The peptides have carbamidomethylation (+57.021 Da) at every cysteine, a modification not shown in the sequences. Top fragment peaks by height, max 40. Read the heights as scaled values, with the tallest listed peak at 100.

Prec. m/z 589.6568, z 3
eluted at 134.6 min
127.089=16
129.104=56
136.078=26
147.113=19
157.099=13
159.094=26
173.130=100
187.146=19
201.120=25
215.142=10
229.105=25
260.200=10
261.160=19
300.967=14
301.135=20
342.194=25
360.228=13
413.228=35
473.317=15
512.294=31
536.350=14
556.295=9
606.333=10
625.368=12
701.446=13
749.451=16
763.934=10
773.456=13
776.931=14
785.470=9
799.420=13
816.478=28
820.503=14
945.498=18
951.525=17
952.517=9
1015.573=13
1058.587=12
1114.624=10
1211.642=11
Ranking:
* GVWNVPYMANVYLIK: 0.99
Modified residues: none | Formula: C85H127N19O20S | Monoisotopic mass: 1765.9225 Da | Mass error: +14.7 ppm | Share of listed intensity explained: 28% | Cleavages seen: 7 of 14 | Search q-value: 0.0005 | Stretches of unproven order: G1-V2, W3-V5, P6-M8, A9-V11
Labelled peaks:
mz,ion
129.104,a2
136.078,Imm-Y
147.113,y1
157.099,b2
159.094,Imm-W
187.146,y3++
260.200,y2
536.350,y4
556.295,b5
606.333,y10++
820.503,y7

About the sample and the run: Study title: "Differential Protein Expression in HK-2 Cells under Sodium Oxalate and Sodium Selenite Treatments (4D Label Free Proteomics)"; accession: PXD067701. This sample is of Homo sapiens origin. Sample conditions: strain: HK-2; material: cells; treatment: sodium oxalate. The digesting enzyme was trypsin. Note that the data were acquired on Q Exactive with HCD fragmentation.